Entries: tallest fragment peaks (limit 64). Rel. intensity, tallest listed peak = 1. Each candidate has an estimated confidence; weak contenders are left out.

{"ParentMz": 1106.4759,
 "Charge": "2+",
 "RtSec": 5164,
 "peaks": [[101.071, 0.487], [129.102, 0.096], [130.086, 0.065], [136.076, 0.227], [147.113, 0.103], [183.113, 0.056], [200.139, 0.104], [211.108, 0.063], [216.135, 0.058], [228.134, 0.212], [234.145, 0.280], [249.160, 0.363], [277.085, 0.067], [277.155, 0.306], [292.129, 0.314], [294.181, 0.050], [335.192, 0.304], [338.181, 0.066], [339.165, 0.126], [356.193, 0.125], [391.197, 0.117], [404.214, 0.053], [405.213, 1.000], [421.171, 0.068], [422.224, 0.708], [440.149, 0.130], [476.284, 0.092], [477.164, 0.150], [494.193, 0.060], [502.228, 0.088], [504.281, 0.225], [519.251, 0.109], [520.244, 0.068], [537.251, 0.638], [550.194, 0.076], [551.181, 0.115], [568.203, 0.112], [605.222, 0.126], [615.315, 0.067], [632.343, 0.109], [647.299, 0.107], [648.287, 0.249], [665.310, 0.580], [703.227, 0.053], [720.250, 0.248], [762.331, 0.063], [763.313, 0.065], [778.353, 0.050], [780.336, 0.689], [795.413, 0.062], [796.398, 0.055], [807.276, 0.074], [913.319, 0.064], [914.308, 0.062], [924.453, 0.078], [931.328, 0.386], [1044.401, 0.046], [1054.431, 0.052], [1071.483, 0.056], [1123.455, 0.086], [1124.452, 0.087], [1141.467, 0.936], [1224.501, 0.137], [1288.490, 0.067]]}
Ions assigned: {"y1 +K": 147.11, "y2 +S": 234.15, "y3 +T": 335.19, "y4 +S": 422.22, "y5 +D": 537.25, "y6 +Q": 665.31, "y7 +D": 780.34, "y8 +C(+47.98)": 931.33, "y10 +PL": 1141.47, "b2 +LY": 277.16, "b3 +Q": 405.21, "b4 +V": 504.28, "b5 +Q": 632.34, "b7 +YE": 924.45, "b8 +M(+15.99)": 1071.48, "y1-H2O": 129.10, "y1-NH3": 130.09, "y2-H2O": 216.14, "y4-H2O": 404.21, "y6-H2O": 647.30, "y6-NH3": 648.29, "y7-H2O": 762.33, "y7-NH3": 763.31, "y8-H2O": 913.32, "y8-NH3": 914.31, "y10-H2O": 1123.46, "y11-CH4SO": 1224.50, "b5-NH3": 615.32, "a2": 249.16, "a4": 476.28, "int(QV-CO)": 200.14, "int(QV)": 228.13, "int(EM(+15.99))": 277.09, "int(YQ)": 292.13, "int(QVQ)": 356.19, "int(YQV)": 391.20, "int(QYE)": 421.17, "int(YEM(+15.99))": 440.15, "int(PLC(+47.98)D)": 477.16, "int(VQYE)": 520.24, "int(QYEM(+15.99))": 568.20, "int(PLC(+47.98)DQ)": 605.22, "int(PLC(+47.98)DQD)": 720.25, "imm Q": 101.07, "imm Y": 136.08, "y10-H2O isotope": 1124.45}
Suggested sequence: LYQVQYEM(+15.99)PLC(+47.98)DQDSTSK
How sure: fairly confident
Also possible: n/a
PTMs: oxidation on M8 and trioxidation on C11; Molecular formula: C92H142N22O37S2; Calculated mass: 2210.9348 Da; Mass error: +1.1 ppm; Bond coverage: 14 of 17; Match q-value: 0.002; Species: Mus musculus; Measured neutral mass: 2210.937 Da

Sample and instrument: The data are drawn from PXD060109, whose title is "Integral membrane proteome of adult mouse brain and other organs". Source species: Mus musculus. Sample details: genotype: wild type; material: skeletal muscle; extract: integral membrane fraction (carbonate-extracted); time: adult. Proteins were subjected to digestion with trypsin.